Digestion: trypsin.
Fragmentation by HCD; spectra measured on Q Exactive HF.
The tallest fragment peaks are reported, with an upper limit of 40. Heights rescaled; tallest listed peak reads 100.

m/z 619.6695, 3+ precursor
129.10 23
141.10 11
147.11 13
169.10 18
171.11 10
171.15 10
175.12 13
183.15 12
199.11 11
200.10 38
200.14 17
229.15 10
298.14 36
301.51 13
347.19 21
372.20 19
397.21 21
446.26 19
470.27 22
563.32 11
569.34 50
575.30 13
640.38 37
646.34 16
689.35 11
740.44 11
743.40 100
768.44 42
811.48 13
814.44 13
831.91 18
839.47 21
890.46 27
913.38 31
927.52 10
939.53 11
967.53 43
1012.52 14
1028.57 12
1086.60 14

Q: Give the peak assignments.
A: 743.40 (y7+); 569.34 (b5+); 967.53 (b9+); 768.44 (b7+); 200.10 (internal-AQ); 640.38 (b6+); 298.14 (internal-PAE); 890.46 (y8+); 129.10 (y1-H2O+); 470.27 (b4+); 397.21 (internal-PAEV); 347.19 (y3+); 839.47 (b8+); 446.26 (y4+); 372.20 (y7++); 169.10 (internal-PA); 646.34 (y6+); 575.30 (y5+); 147.11 (y1+); 811.48 (a8+); 939.53 (a9+); 141.10 (internal-PA-CO); 171.11 (internal-VA)

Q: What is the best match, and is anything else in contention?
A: AREIVAQAQFPAEVAEK
Certainty: almost certain

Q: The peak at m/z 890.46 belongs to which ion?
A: Peak at m/z 890.46, assigned y8+: the last 8 residues (FPAEVAEK), charge 1+.